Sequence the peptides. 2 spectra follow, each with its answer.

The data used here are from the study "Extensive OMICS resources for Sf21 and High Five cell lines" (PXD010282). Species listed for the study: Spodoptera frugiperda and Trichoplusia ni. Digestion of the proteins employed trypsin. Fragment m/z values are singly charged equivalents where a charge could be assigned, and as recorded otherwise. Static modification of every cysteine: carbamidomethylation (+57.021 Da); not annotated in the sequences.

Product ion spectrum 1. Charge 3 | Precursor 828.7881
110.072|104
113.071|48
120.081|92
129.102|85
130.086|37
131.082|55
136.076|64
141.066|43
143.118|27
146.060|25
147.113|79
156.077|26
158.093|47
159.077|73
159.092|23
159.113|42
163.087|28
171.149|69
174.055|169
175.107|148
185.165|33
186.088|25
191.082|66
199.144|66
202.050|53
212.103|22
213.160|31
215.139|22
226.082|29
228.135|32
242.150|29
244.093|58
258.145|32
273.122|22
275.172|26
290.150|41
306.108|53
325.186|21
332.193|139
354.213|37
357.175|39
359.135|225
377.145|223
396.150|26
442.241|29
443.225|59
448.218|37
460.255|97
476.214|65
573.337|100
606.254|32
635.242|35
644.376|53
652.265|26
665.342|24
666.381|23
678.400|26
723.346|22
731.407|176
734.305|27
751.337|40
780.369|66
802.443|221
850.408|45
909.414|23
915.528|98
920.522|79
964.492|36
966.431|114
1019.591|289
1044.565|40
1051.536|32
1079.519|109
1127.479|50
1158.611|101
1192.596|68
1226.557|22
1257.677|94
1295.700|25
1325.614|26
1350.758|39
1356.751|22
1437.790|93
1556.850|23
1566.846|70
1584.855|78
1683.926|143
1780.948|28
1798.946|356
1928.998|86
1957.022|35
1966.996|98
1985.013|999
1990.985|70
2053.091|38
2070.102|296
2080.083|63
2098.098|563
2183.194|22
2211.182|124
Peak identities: {"b_19": 1985.01, "b_20": 2098.10, "b_17": 1798.95, "a_20": 2070.10, "b_10": 1019.59, "y_2": 175.11, "b_16": 1683.93, "b_21": 2211.18, "H immonium": 110.07, "b_19-H2O": 1967.00, "b_14": 1437.79, "F immonium": 120.08, "b_9": 920.52, "b_15": 1584.86, "b_15-H2O": 1566.85, "VV-CO internal": 171.15, "VV internal": 199.14, "b_20-H2O": 2080.08, "NLE internal": 357.18, "b_13": 1350.76, "b_4": 354.21, "b_18^2": 964.49, "a_19": 1957.02, "LV-CO internal": 185.17, "LN internal": 228.14, "LV internal": 213.16, "b_17-H2O": 1780.95, "b_7": 678.40, "PPHSFV internal": 665.34, "a_15": 1556.85, "PLNLEV internal": 666.38, "a_21": 2183.19, "PLN internal": 325.19}
Rank 1: KGPAPLNLEVPPHSFVDEGLLVVG [confident, 99%]
Intensity explained: 50%
Backbone bonds with an ion: 14 of 23
Protein match: Cytochrome b-c1 complex subunit Rieske, mitochondrial (LOC118273531, A0A650AV40)
Position in protein: 248-271
Neutral mass: 2483.342 Da

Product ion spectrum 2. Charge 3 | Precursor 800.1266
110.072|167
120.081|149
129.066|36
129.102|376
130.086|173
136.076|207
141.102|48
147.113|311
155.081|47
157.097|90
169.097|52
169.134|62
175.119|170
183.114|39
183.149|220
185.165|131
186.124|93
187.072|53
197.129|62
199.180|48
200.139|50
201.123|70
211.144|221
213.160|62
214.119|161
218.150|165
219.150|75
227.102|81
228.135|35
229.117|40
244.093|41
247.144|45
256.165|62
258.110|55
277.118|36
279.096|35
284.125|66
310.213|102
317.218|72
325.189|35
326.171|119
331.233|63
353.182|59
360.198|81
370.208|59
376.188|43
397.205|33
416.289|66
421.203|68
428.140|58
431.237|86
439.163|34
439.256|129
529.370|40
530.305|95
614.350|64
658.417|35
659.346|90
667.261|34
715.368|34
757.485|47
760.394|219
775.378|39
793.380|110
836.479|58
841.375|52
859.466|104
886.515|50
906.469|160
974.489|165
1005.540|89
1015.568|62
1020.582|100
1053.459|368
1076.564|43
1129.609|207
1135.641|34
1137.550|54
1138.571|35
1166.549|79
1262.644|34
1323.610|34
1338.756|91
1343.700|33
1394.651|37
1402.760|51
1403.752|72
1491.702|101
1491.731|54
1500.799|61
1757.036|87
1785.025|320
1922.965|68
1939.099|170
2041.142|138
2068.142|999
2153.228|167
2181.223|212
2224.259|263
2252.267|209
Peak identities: {"b_19": 2068.14, "y_1-H2O": 129.10, "b_16": 1785.03, "y_1": 147.11, "a_21": 2224.26, "b_20": 2181.22, "b_21": 2252.27, "y_1-NH3": 130.09, "b_18": 1939.10, "a_20": 2153.23, "y_2": 218.15, "a_16": 1757.04, "y_2-NH3": 201.12, "PGE internal": 284.13, "y_6": 614.35, "y_3": 331.23, "b_15^2": 836.48, "y_2-H2O": 200.14, "LPGE internal": 397.21}
Rank 1: STITSREVQTSVRLLLPGELAK [probable, 90%]
Intensity explained: 36%
Backbone bonds with an ion: 6 of 21
Protein match: Histone H2B (LOC118278906, A0A9R0DHW5)
Position in protein: 86-107
Neutral mass: 2397.358 Da